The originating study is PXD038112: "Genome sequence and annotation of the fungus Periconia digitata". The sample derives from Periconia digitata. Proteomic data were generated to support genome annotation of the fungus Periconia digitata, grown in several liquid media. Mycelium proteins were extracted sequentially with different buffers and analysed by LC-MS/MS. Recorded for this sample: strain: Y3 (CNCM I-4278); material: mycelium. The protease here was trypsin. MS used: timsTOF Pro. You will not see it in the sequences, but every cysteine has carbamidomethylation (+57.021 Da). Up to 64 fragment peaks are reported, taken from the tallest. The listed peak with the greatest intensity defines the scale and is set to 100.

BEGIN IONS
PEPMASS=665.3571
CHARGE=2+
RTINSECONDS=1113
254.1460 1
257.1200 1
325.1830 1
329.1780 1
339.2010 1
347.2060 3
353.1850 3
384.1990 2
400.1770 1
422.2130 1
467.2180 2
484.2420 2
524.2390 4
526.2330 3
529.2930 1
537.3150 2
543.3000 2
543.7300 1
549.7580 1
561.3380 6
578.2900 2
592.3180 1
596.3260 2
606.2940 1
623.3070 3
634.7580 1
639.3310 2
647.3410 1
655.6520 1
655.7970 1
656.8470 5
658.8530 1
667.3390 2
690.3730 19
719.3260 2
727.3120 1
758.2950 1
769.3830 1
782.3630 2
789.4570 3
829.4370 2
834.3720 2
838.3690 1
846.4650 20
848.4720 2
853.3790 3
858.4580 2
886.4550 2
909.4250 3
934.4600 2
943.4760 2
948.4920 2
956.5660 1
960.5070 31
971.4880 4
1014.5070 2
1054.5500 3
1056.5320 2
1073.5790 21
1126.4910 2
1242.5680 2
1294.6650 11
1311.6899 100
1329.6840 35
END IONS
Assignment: QQINGVETIATR
Confidence in the match: 99%
Mods: none
Elemental formula: C55H96N18O20
Calculated monoisotopic mass: 1328.7048 Da
Error: -3.9 ppm
Share of listed intensity explained: 38%
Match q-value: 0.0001
Organism: Periconia digitata
Order not shown by the fragments: T8-I9, T11-R12
Fragment assignments: 257.12 b2; 347.21 y3; 353.19 b3-NH3; 467.22 b4-NH3; 484.24 b4; 524.24 b5-NH3; 561.34 y5; 592.32 y11-H2O++; 623.31 b6-NH3; 656.85 precursor-NH3++; 690.37 y6; 769.38 b7; 789.46 y7; 829.44 y8-NH3; 846.47 y8; 943.48 y9-NH3; 960.51 y9; 1054.55 b10; 1073.58 y10